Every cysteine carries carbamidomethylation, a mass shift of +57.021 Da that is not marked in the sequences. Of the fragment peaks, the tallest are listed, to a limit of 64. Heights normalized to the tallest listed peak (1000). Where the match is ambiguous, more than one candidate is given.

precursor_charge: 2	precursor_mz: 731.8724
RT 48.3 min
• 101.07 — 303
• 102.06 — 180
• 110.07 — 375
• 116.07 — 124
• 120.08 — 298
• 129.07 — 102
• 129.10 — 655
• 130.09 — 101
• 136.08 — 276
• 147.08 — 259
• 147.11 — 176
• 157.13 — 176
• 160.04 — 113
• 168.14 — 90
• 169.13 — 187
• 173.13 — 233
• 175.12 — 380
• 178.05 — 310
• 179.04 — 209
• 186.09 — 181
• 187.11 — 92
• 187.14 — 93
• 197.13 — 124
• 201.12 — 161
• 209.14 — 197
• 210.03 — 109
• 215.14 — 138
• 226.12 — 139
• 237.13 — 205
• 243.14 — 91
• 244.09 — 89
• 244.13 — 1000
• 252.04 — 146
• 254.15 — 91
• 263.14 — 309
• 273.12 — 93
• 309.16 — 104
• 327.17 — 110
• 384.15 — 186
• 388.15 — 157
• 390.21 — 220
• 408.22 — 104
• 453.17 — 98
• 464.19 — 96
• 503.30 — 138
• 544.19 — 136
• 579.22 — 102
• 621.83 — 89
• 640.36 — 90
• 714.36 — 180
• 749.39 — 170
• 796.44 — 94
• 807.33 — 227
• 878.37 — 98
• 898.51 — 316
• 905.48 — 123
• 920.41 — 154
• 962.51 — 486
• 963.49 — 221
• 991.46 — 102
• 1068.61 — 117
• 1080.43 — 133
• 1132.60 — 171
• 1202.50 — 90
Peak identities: 175.12 = y1 +R, 390.21 = y3 +SQ, 503.30 = y4 +L, 749.39 = y6 +M(+15.99)V, 905.48 = y8 +GV, 962.51 = y9 +G, 1132.60 = y11 +GL, 388.15 = b4, 898.51 = y9-CH4SO, 1068.61 = y11-CH4SO, 621.83 = y12-H2O^2, 101.07 = Q immonium
Possible identities: {"SDQGLGGVM(+15.99)VLSQR": 0.99}
Calculated monoisotopic mass: 1461.7246 Da; Intensity explained: 22%; Observed mass: 1461.730 Da; Cleavage: one end was not made by the enzyme

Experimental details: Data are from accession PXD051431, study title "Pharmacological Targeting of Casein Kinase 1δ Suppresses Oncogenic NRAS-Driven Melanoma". organism=Homo sapiens. Conditions of this sample: strain: SK-MEL-103; material: cells; treatment: bait: empty vector (FLAG-S); extract: tandem affinity purification (anti-FLAG then S-protein). The protease used was trypsin. Instrument used: Q Exactive. Fragmentation used: HCD.